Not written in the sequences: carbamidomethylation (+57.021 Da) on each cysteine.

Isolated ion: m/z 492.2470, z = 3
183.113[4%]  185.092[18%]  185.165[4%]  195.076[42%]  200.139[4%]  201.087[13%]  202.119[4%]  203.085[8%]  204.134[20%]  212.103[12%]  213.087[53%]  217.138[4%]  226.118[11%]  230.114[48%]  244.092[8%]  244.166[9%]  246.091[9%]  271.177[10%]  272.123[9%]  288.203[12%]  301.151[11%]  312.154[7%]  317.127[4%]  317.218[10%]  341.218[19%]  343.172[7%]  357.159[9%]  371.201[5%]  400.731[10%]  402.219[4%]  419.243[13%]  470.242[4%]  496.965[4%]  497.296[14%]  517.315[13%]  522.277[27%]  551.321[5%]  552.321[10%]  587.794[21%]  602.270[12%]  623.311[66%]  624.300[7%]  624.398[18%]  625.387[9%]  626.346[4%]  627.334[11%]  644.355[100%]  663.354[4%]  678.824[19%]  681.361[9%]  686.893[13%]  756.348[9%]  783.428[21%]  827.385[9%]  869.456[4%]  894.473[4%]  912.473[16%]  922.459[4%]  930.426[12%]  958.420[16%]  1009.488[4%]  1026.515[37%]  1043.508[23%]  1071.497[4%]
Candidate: TQAMNERPQMLR - confident
PTMs: none; Elemental formula: C59H103N21O19S2; Precursor error: +0.8 ppm; Cleavages seen: 7 of 11; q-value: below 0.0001; Taxon: Leishmania mexicana; Neutral mass: 1473.719 Da; Residues whose order the peaks leave open: T1-Q2, N5-E6, P8-Q9, L11-R12
Peak labels: 288.203 (y2+) | 419.243 (y3+) | 644.355 (y5+) | 400.731 (y6++) | 522.277 (y8++) | 587.794 (y9++) | 623.311 (y10++) | 230.114 (b2+) | 301.151 (b3+) | 271.177 (y2-NH3+) | 402.219 (y3-NH3+) | 627.334 (y5-NH3+) | 783.428 (y6-NH3+) | 912.473 (y7-NH3+) | 1026.515 (y8-NH3+) | 678.824 (y11-NH3++) | 212.103 (b2-H2O+) | 213.087 (b2-NH3+) | 202.119 (a2+) | 203.085 (internal AM) | 226.118 (internal PQ) | 244.092 (internal NE) | 246.091 (internal MN) | 317.127 (internal AMN) | 357.159 (internal PQM) | 470.242 (internal PQML)

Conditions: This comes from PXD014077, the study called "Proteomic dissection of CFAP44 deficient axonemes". The biological material was derived from Leishmania mexicana MHOM/GT/2001/U1103. Promastigotes extracted with 1% octylglucoside, then 1M NaCl; flagellar skeletons purified by sucrose gradient centrifugation; FASP tryptic digestion; LC-MS/MS on Q Exactive; label-free quantitation (SINQ). Sample details: strain: MHOM/GT/2001/U1103 Cas9 T7; material: flagellar skeletons (axonemes) of promastigotes; genotype: parental (Cas9 T7); extract: detergent- and salt-insoluble flagellar skeleton fraction. The proteins were cleaved with trypsin. The instrument was Q Exactive, and the fragmentation method was HCD.